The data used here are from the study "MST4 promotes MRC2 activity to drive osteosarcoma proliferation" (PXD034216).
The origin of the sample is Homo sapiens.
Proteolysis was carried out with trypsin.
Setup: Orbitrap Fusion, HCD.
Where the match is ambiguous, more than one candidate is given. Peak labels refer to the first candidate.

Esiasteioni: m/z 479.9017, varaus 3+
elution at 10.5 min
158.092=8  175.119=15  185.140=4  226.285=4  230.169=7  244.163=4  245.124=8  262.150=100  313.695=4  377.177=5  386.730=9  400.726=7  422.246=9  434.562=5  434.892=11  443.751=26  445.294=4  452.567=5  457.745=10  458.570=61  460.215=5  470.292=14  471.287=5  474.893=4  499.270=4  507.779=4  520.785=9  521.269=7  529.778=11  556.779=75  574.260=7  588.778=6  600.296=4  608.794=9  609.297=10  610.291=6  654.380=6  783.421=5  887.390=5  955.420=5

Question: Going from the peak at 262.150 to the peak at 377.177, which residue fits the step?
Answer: Observed 115.027, residue mass 115.027, matched to aspartate (D).

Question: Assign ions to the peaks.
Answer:
mz,ion
158.09,y1-NH3+
175.12,y1+
230.17,tag ion
244.16,b2++
245.12,y2-NH3+
262.15,y2+
377.18,y3+
400.73,b5++
457.75,b6++
458.57,prec-CH4SO+++
460.22,y4-CH4SO+
470.29,b2-NH3+
574.26,y5-CH4SO+
588.78,b8++
654.38,b4-NH3+
783.42,b5-NH3+

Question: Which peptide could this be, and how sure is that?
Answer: [TMT6plex]-TRPSENM[Oxidation]DSR, probability 0.99

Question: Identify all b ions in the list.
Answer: b2, b5, b6 and b8.